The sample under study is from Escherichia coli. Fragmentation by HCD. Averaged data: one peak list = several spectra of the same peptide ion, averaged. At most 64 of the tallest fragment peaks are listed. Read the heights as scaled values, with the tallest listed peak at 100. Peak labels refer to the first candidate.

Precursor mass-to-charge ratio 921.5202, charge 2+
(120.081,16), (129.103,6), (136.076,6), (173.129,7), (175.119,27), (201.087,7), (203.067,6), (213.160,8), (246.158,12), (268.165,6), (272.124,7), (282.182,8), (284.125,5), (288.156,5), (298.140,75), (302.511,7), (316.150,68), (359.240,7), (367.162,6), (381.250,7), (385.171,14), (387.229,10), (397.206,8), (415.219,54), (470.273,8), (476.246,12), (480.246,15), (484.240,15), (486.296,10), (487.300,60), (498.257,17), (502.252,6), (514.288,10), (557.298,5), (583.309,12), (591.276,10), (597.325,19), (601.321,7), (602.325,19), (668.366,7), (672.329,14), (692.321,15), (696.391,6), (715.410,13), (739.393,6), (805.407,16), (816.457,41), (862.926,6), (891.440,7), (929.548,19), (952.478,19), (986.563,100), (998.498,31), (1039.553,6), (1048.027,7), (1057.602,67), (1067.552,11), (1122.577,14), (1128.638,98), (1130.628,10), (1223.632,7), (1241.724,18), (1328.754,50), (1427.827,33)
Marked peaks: 175.12 y1, 203.07 b2, 213.16 internal LV, 246.16 y2, 288.16 a3, 298.14 b3-H2O, 316.15 b3, 359.24 y3, 387.23 a4, 397.21 b4-H2O, 415.22 b4, 470.27 y4-NH3, 486.30 a5, 487.30 y4, 514.29 b5, 583.31 b6-H2O, 601.32 b6, 602.33 y5, 696.39 b7-H2O, 715.41 y6, 816.46 y7, 929.55 y8, 986.56 y9, 1057.60 y10, 1128.64 y11, 1241.72 y12, 1328.75 y13, 1427.83 y14
Candidate peptides:
- DSLVVSIAAGITLDQLAR, high, 99%
Theoretical neutral mass: 1841.0258 Da | Cleavages seen: 16 of 17